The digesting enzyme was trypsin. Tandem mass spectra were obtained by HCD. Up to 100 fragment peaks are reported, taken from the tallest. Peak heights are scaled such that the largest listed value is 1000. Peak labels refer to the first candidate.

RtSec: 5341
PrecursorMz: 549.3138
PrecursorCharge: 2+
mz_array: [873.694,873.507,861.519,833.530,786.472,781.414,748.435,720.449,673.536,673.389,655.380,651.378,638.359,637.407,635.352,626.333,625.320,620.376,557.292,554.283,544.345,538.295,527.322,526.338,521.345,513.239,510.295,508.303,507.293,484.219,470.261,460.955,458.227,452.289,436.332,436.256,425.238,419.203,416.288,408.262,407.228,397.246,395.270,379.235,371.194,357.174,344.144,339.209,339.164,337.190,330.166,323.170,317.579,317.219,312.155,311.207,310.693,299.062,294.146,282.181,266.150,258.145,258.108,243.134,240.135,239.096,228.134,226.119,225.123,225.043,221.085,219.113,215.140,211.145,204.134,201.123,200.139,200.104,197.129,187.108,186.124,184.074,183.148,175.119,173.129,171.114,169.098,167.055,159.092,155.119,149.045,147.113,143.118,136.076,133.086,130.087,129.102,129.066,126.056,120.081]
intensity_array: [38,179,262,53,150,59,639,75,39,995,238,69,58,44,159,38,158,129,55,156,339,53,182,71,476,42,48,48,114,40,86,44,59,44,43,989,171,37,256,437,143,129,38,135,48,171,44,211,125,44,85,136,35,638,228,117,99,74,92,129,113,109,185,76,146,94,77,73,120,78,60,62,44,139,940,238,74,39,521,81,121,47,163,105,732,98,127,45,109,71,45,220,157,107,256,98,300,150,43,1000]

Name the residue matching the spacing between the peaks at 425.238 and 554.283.
Peak-to-peak difference 129.045; matches glutamate (E), residue mass 129.043.

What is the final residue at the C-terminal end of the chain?
K = lysine.

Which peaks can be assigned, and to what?
147.113 y1 +K, 204.134 y2 +G, 317.219 y3 +L, 416.288 y4 +V, 544.345 y5 +Q, 673.389 y6 +E, 786.472 y7 +L, 873.507 y8 +S, 225.123 b2 +(-17.03)-QI, 312.155 b3 +S, 425.238 b4 +L, 554.283 b5 +E, 781.414 b7 +QV, 129.102 y1-H2O, 130.087 y1-NH3, 186.124 y2-H2O, 187.108 y2-NH3, 527.322 y5-NH3, 655.380 y6-H2O, 294.146 b3-H2O, 407.228 b4-H2O, 197.129 a2, 397.246 a4, 330.166 internal SLE, 339.164 internal EQV-H2O, 357.174 internal EQV, 371.194 internal LEQ, 458.227 internal SLEQ, 470.261 internal LEQV

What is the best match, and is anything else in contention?
* (-17.03)-QISLEQVLGK | secure